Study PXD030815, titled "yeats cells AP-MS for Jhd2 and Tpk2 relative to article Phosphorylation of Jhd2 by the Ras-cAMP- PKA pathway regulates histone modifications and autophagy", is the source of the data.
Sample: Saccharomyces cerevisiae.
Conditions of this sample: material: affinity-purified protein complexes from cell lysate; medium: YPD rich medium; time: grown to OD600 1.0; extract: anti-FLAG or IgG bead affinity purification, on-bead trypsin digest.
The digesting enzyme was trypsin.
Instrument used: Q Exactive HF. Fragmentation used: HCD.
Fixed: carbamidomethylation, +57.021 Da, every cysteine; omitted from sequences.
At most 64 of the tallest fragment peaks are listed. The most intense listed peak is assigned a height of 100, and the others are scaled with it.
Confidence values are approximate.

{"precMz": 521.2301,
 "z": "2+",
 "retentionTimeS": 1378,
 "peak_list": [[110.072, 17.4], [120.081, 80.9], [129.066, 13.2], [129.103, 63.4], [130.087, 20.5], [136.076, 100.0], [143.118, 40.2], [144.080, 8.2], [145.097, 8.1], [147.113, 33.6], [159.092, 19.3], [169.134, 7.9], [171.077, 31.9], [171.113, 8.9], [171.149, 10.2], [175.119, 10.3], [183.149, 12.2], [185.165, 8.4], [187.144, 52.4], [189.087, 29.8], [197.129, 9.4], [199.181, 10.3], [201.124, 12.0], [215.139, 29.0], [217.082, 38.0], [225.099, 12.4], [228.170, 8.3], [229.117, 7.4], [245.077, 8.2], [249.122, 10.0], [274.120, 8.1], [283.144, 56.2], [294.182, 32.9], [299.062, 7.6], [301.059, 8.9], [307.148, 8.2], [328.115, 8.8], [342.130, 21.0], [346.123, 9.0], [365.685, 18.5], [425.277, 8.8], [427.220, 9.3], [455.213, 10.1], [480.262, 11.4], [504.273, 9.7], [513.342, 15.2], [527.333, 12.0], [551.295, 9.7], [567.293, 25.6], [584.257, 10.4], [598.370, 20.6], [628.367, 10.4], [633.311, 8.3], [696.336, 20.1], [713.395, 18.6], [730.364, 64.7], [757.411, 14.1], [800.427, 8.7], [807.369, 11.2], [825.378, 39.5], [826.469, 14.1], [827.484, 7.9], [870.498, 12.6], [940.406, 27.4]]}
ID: TDEESWFK (firm)
Theoretical neutral mass: 1040.4451 Da | Bond coverage: 7 of 7 | Source protein: Fatty acid synthase subunit beta (FAS1, P07149) | Location: 1133-1140
Peak labels:
mz,ion
120.08,immonium F
129.10,y1-H2O
130.09,y1-NH3
147.11,y1
159.09,immonium W
189.09,a2
217.08,b2
294.18,y2
328.12,b3-H2O
346.12,b3
480.26,y3
567.29,y4
696.34,y5
807.37,y6-H2O
825.38,y6
940.41,y7